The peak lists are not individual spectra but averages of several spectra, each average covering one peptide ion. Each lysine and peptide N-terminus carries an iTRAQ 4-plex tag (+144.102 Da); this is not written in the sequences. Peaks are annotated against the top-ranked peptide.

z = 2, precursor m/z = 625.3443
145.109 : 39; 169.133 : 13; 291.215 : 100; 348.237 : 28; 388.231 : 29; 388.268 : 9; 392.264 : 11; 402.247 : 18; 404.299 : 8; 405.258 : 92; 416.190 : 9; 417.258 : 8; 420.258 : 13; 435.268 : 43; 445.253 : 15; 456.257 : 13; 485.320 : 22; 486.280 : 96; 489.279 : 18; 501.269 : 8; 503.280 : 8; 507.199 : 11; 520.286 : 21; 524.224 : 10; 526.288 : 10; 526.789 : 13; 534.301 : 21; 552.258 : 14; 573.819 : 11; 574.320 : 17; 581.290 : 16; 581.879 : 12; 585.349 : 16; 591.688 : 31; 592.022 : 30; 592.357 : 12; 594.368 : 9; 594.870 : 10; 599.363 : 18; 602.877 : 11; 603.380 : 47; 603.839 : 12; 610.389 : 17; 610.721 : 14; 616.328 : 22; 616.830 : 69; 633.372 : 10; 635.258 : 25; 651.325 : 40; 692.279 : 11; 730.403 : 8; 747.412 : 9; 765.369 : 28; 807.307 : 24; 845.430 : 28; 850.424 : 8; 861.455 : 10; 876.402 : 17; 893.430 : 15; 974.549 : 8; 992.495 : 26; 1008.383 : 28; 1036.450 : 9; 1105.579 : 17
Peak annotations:
y1 291.215
y2 405.258
precursor-NH3^2+ 616.830
y4 651.325
tag ion 145.109
y2-NH3 388.231
y5 765.369
b6 845.430
y7 992.495
b3 485.320
y3 520.286
b4 599.363
y6-NH3 876.402
y6 893.430
b5 730.403
Leading candidate: IVQNMDNK (99%)
Modified residues: only the fixed ones | Molecular formula: C47[13C]6H92N14[15N]2O16S | Share of listed intensity explained: 40%

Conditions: The specimen is from Plasmodium falciparum. Which fragmentation method? HCD.